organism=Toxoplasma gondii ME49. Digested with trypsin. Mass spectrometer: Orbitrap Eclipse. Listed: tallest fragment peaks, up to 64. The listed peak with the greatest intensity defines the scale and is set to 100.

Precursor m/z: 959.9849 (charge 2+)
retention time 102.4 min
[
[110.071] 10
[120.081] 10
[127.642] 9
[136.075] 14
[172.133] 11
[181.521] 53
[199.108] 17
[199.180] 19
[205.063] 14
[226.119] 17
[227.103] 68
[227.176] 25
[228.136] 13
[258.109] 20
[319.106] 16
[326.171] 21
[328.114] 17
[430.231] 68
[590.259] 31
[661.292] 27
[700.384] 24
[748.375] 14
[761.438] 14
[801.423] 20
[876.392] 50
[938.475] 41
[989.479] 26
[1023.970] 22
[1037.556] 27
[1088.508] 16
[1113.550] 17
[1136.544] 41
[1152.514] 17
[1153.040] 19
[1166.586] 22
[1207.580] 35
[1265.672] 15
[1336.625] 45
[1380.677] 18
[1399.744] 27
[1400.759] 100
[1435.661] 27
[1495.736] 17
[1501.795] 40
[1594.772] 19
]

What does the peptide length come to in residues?
The peptide is 17 residues long.

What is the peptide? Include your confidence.
  LLEQVEAFLSQAC[+57.0215]PGEK | confident

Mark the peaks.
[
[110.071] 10 unknown
[120.081] 10 immonium F
[127.642] 9 unknown
[136.075] 14 unknown
[172.133] 11 unknown
[181.521] 53 unknown
[199.108] 17 unknown
[199.180] 19 a2
[205.063] 14 unknown
[226.119] 17 unknown
[227.103] 68 unknown
[227.176] 25 b2
[228.136] 13 unknown
[258.109] 20 unknown
[319.106] 16 unknown
[326.171] 21 unknown
[328.114] 17 unknown
[430.231] 68 y4
[590.259] 31 y5
[661.292] 27 y6
[700.384] 24 unknown
[748.375] 14 unknown
[761.438] 14 unknown
[801.423] 20 unknown
[876.392] 50 y8
[938.475] 41 unknown
[989.479] 26 y9
[1023.970] 22 unknown
[1037.556] 27 unknown
[1088.508] 16 unknown
[1113.550] 17 unknown
[1136.544] 41 y10
[1152.514] 17 unknown
[1153.040] 19 unknown
[1166.586] 22 unknown
[1207.580] 35 y11
[1265.672] 15 unknown
[1336.625] 45 y12
[1380.677] 18 unknown
[1399.744] 27 unknown
[1400.759] 100 unknown
[1435.661] 27 unknown
[1495.736] 17 unknown
[1501.795] 40 unknown
[1594.772] 19 unknown
]

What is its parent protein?
Uncharacterized protein (TGME49_229640, S8F075), residues 91 to 107.

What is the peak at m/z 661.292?
The m/z 661.292 peak is y6, meaning the last 6 residues (ACPGEK), charge 1+.